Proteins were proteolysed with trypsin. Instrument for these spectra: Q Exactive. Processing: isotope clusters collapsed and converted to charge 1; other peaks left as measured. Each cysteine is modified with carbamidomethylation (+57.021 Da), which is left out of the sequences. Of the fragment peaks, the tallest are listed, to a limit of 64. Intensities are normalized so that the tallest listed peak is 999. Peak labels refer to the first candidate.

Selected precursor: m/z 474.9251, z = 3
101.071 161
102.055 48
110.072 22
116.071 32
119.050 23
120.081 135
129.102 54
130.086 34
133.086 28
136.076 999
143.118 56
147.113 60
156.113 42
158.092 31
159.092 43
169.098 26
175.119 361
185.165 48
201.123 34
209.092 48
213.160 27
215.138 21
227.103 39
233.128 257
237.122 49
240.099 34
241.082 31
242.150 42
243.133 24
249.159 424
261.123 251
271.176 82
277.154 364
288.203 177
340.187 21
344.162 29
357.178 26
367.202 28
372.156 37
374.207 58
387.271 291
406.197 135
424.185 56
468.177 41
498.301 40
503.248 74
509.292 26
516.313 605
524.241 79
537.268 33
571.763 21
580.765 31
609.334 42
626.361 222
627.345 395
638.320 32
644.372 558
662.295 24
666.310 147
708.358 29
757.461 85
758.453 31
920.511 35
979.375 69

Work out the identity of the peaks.
175.119 is y_1; 288.203 is y_2; 387.271 is y_3; 516.313 is y_4; 644.372 is y_5; 757.461 is y_6; 920.511 is y_7; 509.292 is y_8^2+; 277.154 is b_2; 406.197 is b_3; 503.248 is b_4; 666.310 is b_5; 158.092 is y_1-NH3; 271.176 is y_2-NH3; 498.301 is y_4-H2O; 626.361 is y_5-H2O; 627.345 is y_5-NH3; 249.159 is a_2; 638.320 is a_5; 185.165 is internal VI-CO; 209.092 is internal EP-H2O; 213.160 is internal VI; 215.138 is internal LE-CO; 227.103 is internal EP; 233.128 is internal PY-CO; 242.150 is internal LQ; 243.133 is internal LE; 261.123 is internal PY; 340.187 is internal LEP; 357.178 is internal QEV; 374.207 is internal PYL; 101.071 is imm(Q); 102.055 is imm(E); 136.076 is imm(Y)

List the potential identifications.
YLEPYLQEVIR - very strong, 99%

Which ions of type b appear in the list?
b2, b3, b4 and b5.

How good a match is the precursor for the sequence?
Calculation gives m/z 474.9258, hence an error of -1.4 ppm.